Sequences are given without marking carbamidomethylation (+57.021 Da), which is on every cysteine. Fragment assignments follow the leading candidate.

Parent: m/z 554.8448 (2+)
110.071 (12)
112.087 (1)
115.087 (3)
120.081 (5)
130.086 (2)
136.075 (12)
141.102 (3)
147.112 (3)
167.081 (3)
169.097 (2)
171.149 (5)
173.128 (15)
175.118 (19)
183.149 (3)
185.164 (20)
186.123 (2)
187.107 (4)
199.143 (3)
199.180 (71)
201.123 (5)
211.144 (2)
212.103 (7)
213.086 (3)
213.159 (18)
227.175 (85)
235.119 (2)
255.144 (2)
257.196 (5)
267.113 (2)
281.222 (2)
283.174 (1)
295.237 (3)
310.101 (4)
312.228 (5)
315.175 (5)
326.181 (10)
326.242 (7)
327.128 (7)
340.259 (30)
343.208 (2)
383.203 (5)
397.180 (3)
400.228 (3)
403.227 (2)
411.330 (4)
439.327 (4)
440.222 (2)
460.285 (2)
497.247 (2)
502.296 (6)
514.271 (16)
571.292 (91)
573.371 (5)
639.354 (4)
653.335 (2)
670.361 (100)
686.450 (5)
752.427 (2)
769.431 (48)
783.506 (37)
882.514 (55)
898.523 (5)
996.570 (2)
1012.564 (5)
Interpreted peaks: 175.118: y1 +R, 343.208: y3 +PA, 400.228: y4 +G, 514.271: y6 +GG, 571.292: y7 +G, 670.361: y8 +V, 769.431: y9 +V, 882.514: y10 +L, 227.175: b2 +LI, 340.259: b3 +L, 439.327: b4 +V, 326.181: y3-17, 383.203: y4-17, 440.222: y5-17, 497.247: y6-17, 653.335: y8-17, 199.180: a2, 411.330: a4, 141.102: int PA-28, 169.097: int PA, 171.149: int VV-28, 185.164: int LV-28, 199.143: int VV, 212.103: int GGP, 213.159: int LV, 312.228: int LVV, 326.242: int ILV, 112.087: immonium R-17
Candidates:
1. LILVVGGGGPAR [99%]
Explained intensity: 77%
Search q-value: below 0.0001
Residues whose order the peaks leave open: P10-A11

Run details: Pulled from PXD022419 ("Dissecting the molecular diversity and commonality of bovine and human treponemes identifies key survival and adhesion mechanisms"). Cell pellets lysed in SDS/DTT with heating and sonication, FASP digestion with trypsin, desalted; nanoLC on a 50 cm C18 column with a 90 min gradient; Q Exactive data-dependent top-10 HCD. Sample conditions: material: cell pellet. Peptides were generated by digestion with trypsin. MS/MS acquired on Q Exactive.